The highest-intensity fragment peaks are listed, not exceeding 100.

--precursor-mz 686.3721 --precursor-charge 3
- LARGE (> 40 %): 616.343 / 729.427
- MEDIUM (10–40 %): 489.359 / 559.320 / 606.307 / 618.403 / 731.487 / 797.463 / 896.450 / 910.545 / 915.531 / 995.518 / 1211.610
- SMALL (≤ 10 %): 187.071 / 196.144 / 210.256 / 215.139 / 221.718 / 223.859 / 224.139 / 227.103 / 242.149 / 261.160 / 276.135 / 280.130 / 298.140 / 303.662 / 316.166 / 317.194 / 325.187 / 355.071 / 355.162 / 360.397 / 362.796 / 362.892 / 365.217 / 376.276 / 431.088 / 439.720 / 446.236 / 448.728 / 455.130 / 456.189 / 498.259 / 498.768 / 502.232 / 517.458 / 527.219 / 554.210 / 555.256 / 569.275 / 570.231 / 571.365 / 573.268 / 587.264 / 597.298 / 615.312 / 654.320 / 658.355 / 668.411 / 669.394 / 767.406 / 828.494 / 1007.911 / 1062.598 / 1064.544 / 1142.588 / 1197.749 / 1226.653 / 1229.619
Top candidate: TTTNHVLEVFSVLGIEAAR - 99%
Bond coverage: 12 of 18
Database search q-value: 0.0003
From protein: DNA-directed RNA polymerase III subunit RPC1 (RPO31, P04051)
Residues: 1314-1332
Species: Saccharomyces cerevisiae
Order not shown by the fragments: T1-H5, A17-R19
Identified fragments: y3 (317.194), y7²⁺ (365.217), b8-H2O²⁺ (439.720), y4 (446.236), b8²⁺ (448.728), b9²⁺ (498.259), b5 (555.256), y5 (559.320), b11-H2O²⁺ (606.307), b11²⁺ (615.312), y6 (616.343), b6 (654.320), y7 (729.427), b7 (767.406), y8 (828.494), b8 (896.450), y9 (915.531), b9 (995.518), y10 (1062.598), b10 (1142.588), b11-H2O (1211.610), b11 (1229.619)

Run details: The biological source of the sample is Saccharomyces cerevisiae. Sample details: material: affinity pull-down eluate. Protease for the digest: trypsin. Spectrometer: Orbitrap Fusion Lumos. Charge deconvolution was applied to those fragments whose charge was readable.